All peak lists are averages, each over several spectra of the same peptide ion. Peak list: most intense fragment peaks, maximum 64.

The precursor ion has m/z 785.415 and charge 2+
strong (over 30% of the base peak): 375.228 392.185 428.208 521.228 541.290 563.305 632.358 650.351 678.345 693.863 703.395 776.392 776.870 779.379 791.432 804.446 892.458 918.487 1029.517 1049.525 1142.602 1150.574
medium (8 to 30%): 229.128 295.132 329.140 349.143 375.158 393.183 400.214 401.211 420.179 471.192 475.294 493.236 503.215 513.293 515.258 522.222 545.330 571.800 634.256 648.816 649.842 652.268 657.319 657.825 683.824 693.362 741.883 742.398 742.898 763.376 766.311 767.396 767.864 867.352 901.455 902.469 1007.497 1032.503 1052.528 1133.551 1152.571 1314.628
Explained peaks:
m/z 375.228: y(3)
m/z 563.305: y(5)
m/z 779.379: y(7)
m/z 1029.517: y(9)
m/z 515.258: y(9)++
m/z 1142.602: y(10)
m/z 571.800: y(10)++
m/z 649.842: y(12)++
m/z 693.362: y(13)++
m/z 741.883: y(14)++
m/z 329.140: b(4)
m/z 428.208: b(5)
m/z 541.290: b(6)
m/z 678.345: b(7)
m/z 791.432: b(8)
m/z 892.458: b(9)
m/z 1007.497: b(10)
m/z 400.214: a(5)
m/z 513.293: a(6)
m/z 650.351: a(7)
m/z 776.392: prec-H2O++
m/z 401.211: a(5) M+1
Proposed peptide: SPSGVIHLTDTSVTR
Conf.: very high
Mods: none
Formula: C66H112N20O24
Bonds covered: 11 of 14

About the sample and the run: The sample comes from Zea mays. For these spectra the fragmentation method was CID.